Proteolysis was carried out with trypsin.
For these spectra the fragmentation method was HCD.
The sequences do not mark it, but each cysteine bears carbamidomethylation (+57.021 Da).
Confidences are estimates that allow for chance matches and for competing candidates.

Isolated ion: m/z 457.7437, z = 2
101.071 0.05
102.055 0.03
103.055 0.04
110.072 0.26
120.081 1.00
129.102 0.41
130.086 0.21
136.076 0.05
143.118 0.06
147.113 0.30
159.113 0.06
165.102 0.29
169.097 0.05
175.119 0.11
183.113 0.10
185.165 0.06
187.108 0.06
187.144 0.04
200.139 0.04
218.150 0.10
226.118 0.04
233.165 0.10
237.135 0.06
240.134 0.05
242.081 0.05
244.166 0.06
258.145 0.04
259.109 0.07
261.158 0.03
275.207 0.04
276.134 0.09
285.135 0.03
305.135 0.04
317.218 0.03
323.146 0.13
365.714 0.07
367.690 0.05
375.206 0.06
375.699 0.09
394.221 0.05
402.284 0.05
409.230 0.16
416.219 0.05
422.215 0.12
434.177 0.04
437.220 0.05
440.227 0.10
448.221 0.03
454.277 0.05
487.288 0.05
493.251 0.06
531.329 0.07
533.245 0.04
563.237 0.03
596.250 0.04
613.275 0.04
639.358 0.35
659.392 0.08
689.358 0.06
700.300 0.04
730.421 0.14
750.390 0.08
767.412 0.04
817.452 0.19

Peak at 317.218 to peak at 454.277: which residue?
The step is 137.059; histidine (H) has residue mass 137.059 and matches it.

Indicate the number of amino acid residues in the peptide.
Length: 8 residues.

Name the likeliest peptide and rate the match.
FQGQHVAK (90%)

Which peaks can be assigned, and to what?
y1 147.113; y2 218.150; y3 317.218; y4 454.277; y6 639.358; y7 767.412; b2 276.134; y1-H2O 129.102; y1-NH3 130.086; y2-H2O 200.139; y7-NH3 750.390; y7-NH3^2+ 375.699; b2-NH3 259.109; int(HV) 237.135; int(GQH) 323.146; int(GQHV) 422.215; imm. Q 101.071; imm. H 110.072; imm. F 120.081

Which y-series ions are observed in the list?
y1, y2, y3, y4, y6 and y7.

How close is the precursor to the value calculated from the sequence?
The error is -4.5 ppm, given a calculated m/z of 457.7458.